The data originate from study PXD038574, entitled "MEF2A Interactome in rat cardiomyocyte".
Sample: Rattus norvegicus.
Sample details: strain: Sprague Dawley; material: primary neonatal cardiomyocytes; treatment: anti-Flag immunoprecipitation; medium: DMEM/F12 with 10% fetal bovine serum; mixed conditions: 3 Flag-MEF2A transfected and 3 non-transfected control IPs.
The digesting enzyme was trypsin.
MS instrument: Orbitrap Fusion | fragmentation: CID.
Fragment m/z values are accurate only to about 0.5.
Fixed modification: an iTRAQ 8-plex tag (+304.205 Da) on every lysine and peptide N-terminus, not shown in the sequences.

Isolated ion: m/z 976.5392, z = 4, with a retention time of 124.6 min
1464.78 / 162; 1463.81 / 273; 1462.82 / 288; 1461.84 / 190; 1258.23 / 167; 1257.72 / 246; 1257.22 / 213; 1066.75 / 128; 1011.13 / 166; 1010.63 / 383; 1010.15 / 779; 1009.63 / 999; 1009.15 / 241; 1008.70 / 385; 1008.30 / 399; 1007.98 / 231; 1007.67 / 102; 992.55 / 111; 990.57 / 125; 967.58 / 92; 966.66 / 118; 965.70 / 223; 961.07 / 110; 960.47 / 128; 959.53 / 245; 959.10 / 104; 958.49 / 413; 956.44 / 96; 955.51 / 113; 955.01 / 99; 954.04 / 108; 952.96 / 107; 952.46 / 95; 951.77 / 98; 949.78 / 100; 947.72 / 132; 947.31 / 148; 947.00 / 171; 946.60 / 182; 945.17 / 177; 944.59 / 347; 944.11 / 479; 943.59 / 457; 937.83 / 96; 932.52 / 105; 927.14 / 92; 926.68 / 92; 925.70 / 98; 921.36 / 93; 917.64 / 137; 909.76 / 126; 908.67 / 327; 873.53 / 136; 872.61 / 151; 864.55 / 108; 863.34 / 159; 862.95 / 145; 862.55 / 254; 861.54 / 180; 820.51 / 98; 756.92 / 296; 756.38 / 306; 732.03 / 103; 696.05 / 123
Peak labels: 908.67 [y8], 965.70 [y9], 1066.75 [y10], 1461.84 [y14], 943.59 [y18²⁺], 1009.63 [b14²⁺], 1257.22 [b19²⁺], 909.76 [y8 13C], 966.66 [y9 13C]
Best hit: GVNIGGAGSYIYEKPPTEAPQVTGPIEVPVVR
Probability: 0.60
Could also be: something else 0.40